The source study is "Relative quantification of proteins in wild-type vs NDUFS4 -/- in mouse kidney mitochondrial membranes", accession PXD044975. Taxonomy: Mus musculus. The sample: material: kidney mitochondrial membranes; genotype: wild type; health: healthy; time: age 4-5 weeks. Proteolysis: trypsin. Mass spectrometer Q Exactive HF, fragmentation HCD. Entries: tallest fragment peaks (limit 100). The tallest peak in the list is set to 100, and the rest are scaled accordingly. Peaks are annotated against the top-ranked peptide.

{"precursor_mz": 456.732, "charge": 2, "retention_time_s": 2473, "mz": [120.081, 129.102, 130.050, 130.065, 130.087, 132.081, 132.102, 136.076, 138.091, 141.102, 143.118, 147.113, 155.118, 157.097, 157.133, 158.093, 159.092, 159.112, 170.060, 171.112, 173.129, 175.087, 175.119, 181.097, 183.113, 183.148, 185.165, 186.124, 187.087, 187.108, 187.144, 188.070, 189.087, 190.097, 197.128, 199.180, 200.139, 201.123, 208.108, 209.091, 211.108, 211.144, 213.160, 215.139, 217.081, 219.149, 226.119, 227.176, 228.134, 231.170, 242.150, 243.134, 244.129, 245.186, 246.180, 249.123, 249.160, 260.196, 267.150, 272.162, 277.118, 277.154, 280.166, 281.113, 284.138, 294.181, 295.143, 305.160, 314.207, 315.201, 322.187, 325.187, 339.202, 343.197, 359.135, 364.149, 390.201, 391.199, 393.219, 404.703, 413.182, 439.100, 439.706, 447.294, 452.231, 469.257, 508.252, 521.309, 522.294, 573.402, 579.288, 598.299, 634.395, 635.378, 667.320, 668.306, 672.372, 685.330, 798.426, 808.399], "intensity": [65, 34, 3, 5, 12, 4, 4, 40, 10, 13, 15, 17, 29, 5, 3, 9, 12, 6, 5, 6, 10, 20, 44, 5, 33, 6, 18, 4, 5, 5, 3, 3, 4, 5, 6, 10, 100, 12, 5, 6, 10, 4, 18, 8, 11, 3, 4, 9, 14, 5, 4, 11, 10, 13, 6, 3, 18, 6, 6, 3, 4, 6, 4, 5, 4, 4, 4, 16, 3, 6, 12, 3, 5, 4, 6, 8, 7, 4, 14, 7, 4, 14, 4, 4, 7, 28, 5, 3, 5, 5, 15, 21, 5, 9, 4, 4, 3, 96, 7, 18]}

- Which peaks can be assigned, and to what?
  {"y1 +R": 175.119, "y2 +F": 322.187, "y3 +F": 469.257, "y4 +E": 598.299, "y5 +S": 685.330, "b2 +NL": 228.134, "y1-NH3": 158.093, "y2-NH3": 305.160, "y3-NH3": 452.231, "y5-H2O": 667.320, "y5-NH3": 668.306, "y6-NH3(2+)": 391.199, "b2-NH3": 211.108, "a2": 200.139, "internal SEF": 364.149, "imm. F": 120.081}

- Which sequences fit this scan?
  1) NLSEFFR	99%